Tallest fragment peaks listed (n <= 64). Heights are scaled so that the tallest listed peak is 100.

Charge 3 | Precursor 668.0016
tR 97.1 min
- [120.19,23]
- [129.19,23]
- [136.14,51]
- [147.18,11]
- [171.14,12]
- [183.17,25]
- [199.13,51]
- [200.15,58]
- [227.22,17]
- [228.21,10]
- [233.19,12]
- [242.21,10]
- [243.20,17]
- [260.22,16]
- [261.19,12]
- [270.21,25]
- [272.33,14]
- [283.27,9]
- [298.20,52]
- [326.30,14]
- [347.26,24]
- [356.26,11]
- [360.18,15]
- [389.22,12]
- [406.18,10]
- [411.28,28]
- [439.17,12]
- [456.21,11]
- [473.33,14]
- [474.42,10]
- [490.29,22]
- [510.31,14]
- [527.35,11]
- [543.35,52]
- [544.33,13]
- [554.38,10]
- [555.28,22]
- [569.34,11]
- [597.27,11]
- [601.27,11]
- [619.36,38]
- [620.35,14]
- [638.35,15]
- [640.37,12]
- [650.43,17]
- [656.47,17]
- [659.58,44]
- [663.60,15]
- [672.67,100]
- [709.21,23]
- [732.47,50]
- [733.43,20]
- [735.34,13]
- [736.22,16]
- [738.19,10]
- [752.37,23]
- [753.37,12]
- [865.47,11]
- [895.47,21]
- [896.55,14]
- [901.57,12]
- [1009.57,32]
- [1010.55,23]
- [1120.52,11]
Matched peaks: 147.18 = y1+ +K; 260.22 = y2+ +L; 389.22 = y3+ +E; 490.29 = y4+ +T; 619.36 = y5+ +E; 732.47 = y6+ +L; 895.47 = y7+ +Y; 1009.57 = y8+ +N; 569.34 = y9++ +Q; 200.15 = b2+ +AQ; 347.26 = b3+ +F; 510.31 = b4+ +Y; 638.35 = b5+ +Q; 752.37 = b6+ +N; 865.47 = b7+ +L; 554.38 = b9++ +QN; 129.19 = y1-H2O+; 242.21 = y2-H2O+; 243.20 = y2-NH3+; 473.33 = y4-NH3+; 735.34 = b6-NH3+; 120.19 = imm. F; 136.14 = imm. Y; 733.43 = y6+ 13C; 753.37 = b6+ 13C; 896.55 = y7+ 13C; 1010.55 = y8+ 13C
Putative peptide: AQFYQNLQNYLETELK, 0.99
Precursor mass error: -0.7 ppm
Bonds covered: 14 of 15
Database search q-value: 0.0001
Neutral mass: 2000.983 Da
Order taken from the database: A1-Q2

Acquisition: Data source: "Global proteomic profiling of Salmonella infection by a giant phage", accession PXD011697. Derived from Salmonella phage SPN3US. Conditions of this sample: material: cells; medium: M9CA medium with glucose. Proteins were digested with trypsin. MS used: Orbitrap Fusion Lumos. The fragment scans are low resolution (about ±0.5 m/z).